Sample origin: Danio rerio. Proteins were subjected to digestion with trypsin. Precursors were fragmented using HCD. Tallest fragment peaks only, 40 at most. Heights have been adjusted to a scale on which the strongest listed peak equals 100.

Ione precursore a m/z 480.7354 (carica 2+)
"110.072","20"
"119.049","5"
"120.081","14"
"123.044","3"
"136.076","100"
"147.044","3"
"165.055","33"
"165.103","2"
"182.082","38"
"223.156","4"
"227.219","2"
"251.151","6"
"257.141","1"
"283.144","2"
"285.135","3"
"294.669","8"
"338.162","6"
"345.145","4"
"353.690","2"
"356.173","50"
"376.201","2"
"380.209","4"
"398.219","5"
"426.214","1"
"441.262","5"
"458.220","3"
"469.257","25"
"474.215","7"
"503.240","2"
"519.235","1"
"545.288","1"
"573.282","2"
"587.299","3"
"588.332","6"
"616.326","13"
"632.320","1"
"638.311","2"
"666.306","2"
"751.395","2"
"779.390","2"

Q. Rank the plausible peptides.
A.
#1 AFHIFYY | good

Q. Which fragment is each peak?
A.
m/z 110.072: imm. H
m/z 120.081: imm. F
m/z 136.076: imm. Y
m/z 182.082: y1
m/z 223.156: int HI-28
m/z 251.151: int HI
m/z 257.141: int FH-28
m/z 285.135: int FH
m/z 338.162: b3-18
m/z 345.145: y2
m/z 356.173: b3
m/z 398.219: int FHI
m/z 441.262: a4
m/z 469.257: b4
m/z 545.288: int FHIF
m/z 588.332: a5
m/z 616.326: b5
m/z 751.395: a6
m/z 779.390: b6

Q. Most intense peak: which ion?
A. The ion at m/z 136.076 is imm. Y, corresponding to the immonium ion of tyrosine.